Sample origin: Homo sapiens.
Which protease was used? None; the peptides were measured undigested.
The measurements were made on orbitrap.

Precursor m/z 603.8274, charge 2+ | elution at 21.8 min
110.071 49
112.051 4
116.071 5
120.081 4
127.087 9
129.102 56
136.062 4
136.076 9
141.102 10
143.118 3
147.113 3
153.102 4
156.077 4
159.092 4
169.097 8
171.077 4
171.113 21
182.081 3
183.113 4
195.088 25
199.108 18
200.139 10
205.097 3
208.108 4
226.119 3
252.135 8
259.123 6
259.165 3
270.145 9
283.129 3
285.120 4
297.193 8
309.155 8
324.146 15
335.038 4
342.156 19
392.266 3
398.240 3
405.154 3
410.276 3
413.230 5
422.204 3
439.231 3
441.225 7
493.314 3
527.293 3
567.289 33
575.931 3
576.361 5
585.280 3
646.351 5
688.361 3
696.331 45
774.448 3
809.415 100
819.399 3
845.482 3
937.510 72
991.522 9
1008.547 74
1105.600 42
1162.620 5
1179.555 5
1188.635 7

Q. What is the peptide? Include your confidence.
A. TPAKLEQRTY [near certain]

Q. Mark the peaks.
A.
| m/z | ion |
|---|---|
| 809.415 | y6 |
| 1008.547 | y8 |
| 937.510 | y7 |
| 696.331 | y5 |
| 1105.600 | y9 |
| 567.289 | y4 |
| 171.113 | a2 |
| 199.108 | b2 |
| 141.102 | int PA-CO |
| 200.139 | int AK |
| 136.076 | immonium Y |
| 991.522 | y8-NH3 |
| 270.145 | b3 |
| 252.135 | b3-H2O |
| 169.097 | int PA |
| 297.193 | int PAK |
| 398.240 | b4 |
| 439.231 | y3 |
| 493.314 | b5-H2O |
| 527.293 | int LEQR |
| 410.276 | int PAKL |
| 182.081 | y1 |
| 422.204 | y3-NH3 |
| 283.129 | y2 |

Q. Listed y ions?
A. y1, y2, y3, y4, y5, y6, y7, y8 and y9.

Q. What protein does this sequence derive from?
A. Basement membrane-specific heparan sulfate proteoglycan core protein (HSPG2, P98160), residues 3152 to 3161.

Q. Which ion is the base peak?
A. m/z 809.415 = y6; the last 6 residues (LEQRTY), charge 1+.

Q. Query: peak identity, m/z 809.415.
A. The ion at m/z 809.415 is y6, corresponding to the last 6 residues (LEQRTY), charge 1+.